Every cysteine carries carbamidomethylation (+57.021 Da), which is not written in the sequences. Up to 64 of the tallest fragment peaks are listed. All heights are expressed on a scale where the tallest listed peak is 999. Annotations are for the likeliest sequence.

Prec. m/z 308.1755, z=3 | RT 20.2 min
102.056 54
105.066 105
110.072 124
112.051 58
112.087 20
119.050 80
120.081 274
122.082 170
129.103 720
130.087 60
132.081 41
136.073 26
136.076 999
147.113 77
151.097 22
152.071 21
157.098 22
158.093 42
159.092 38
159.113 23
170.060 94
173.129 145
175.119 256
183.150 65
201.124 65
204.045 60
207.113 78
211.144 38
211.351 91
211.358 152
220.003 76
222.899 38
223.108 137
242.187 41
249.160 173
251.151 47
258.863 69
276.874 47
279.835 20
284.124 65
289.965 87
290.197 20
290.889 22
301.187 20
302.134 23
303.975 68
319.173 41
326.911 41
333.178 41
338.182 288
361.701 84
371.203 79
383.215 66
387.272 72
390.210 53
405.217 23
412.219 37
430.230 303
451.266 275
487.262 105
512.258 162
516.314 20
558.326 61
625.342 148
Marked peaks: 175.12 is y(1), 338.18 is y(2), 451.27 is y(3), 361.70 is y(5)²⁺, 405.22 is y(6)²⁺, 201.12 is b(2), 158.09 is y(1)-NH3, 173.13 is a(2), 112.09 is immonium R-NH3, 136.08 is immonium Y
Leading candidate: LSRDLYR
Confidence in the match: low, 40%
Runners-up: LSPLEHAR - very low, 35%; another sequence or form - very low, 25%
Measured neutral mass: 921.505 Da

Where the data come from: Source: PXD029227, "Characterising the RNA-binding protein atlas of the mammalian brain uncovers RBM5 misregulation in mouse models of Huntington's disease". The sample comes from Mus musculus. The sample: material: brain hemisphere dissociated cells; genotype: wild type (R6/2 littermate); treatment: UV cross-linked (254 nm); extract: oligo(dT) pull-down of RNA-bound peptides; method: Q Exactive HF, C18 nanoLC, DDA. Digestion of the proteins employed trypsin. Ions fragmented via HCD.